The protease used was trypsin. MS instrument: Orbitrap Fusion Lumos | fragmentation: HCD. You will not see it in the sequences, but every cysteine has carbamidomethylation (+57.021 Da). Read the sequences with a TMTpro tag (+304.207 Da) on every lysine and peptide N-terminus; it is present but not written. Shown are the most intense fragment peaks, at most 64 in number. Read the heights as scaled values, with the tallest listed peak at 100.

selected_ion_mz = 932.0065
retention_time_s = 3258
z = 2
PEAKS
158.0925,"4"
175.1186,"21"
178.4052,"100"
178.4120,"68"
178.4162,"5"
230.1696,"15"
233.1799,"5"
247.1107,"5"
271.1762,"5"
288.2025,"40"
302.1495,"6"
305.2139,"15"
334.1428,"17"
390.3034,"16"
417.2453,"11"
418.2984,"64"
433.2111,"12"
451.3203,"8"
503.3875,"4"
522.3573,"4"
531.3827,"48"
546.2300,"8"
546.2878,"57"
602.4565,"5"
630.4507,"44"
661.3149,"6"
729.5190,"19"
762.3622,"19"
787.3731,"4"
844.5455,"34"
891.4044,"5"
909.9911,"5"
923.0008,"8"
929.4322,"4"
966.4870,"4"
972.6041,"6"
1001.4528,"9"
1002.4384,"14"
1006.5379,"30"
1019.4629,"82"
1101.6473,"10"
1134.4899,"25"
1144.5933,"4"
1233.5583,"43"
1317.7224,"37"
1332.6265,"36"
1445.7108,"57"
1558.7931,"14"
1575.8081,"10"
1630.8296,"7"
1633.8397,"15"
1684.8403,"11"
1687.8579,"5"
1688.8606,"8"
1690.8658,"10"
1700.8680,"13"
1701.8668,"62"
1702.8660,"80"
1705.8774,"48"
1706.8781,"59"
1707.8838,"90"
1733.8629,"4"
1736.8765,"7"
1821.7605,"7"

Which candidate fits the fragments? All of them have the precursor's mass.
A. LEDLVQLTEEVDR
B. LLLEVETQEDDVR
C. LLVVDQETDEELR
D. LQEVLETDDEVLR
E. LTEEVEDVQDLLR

Candidate C. Matched fragment ions of the b and y series: 4 for A, 6 for B, 21 for C, 6 for D and 6 for E.

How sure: 99%
Peak labels: 1019.4629 is y8, 418.2984 is b1, 546.2878 is y4, 1445.7108 is y12, 531.3827 is b2, 630.4507 is b3, 1233.5583 is y10, 288.2025 is y2, 1317.7224 is b9, 1332.6265 is y11, 844.5455 is b5, 1134.4899 is y9, 175.1186 is y1, 729.5190 is b4, 762.3622 is y6, 390.3034 is a1, 305.2139 is tag ion, 1002.4384 is y8-NH3, 1558.7931 is b11-NH3, 417.2453 is y3, 1101.6473 is b7, 1575.8081 is b11, 1001.4528 is y8-H2O, 923.0008 is prec-H2O++, 972.6041 is b6, 661.3149 is y5, 271.1762 is y2-NH3, 891.4044 is y7, 602.4565 is a3, 503.3875 is a2, 158.0925 is y1-NH3